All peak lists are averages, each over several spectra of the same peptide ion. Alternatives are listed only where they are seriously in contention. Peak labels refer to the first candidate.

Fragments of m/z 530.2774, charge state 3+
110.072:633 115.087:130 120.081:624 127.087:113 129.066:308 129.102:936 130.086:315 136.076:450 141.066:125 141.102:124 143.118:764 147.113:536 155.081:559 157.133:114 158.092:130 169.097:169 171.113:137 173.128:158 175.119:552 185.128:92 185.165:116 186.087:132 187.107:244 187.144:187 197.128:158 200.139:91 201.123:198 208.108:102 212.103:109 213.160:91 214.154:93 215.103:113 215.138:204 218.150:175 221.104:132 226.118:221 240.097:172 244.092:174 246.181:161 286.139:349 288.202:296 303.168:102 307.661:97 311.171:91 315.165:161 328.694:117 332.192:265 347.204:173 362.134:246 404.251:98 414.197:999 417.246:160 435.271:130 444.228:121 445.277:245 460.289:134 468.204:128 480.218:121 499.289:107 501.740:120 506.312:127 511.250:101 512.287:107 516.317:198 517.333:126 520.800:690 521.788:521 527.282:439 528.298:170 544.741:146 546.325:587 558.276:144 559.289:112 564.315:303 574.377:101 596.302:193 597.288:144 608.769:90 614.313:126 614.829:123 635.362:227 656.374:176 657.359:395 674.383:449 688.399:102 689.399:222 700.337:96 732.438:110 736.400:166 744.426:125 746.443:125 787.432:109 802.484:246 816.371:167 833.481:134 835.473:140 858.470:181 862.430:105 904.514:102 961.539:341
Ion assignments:
147.113: y1 +K
218.150: y2 +A
332.192: y3 +N
445.277: y4 +L
546.325: y5 +T
674.383: y6 +Q
171.113: b1 +[Carbamidomethyl]-I
286.139: b2 +D
414.197: b3 +Q
527.282: b4 +L
614.313: b5 +S
816.371: b7 +SD
129.102: y1-H2O
130.086: y1-NH3
200.139: y2-H2O
201.123: y2-NH3
315.165: y3-NH3
656.374: y6-H2O
657.359: y6-NH3
596.302: b5-H2O
597.288: b5-NH3
143.118: a1
499.289: a4
What it could be:
- [Carbamidomethyl]-IDQLSSDVQTLNAK, confident, 98%
PTMs: carbamidomethylation on the N-terminus
Calculated monoisotopic mass: 1587.8104 Da
Share of listed intensity explained: 36%
Species: Escherichia coli

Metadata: Organism: Escherichia coli. The method of fragmentation was HCD.